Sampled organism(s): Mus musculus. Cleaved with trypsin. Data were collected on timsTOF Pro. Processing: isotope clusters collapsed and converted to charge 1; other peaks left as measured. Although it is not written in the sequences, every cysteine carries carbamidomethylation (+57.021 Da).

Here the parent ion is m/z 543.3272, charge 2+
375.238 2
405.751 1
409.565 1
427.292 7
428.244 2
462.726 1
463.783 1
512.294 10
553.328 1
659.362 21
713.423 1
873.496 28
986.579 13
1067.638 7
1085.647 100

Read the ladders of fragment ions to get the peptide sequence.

The precursor has m/z 543.3272 and charge 2+, which gives a neutral mass of 1084.640 Da.

y series (read from the C-terminus; start 19.018, water plus a proton):
y 375.238: +356.220 = a gap that this step does not resolve
y 512.294: +137.056 = H
y 659.362: +147.068 = F
y 873.496: +214.134 = a gap, perhaps L/I + T
y 986.579: +113.083 = L/I
Taking the last y ion from MH+ leaves 99.07 = V

Result: VL[214.134]FH[356.220], incomplete where a mass is shown. L = Leu or Ile.

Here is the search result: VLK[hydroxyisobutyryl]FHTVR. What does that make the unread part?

214.134 = K[hydroxyisobutyryl] (calculated 214.132)
356.220 = TVR (calculated 356.217)
Whole peptide: calculated 1084.639 Da, measured 1084.640.

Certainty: 0.90
Ion assignments: {"y3": 375.238, "y4": 512.294, "y5": 659.362, "y6": 873.496, "y7": 986.579, "b3": 427.292, "y6-H2O(2+)": 428.244, "p": 1085.647}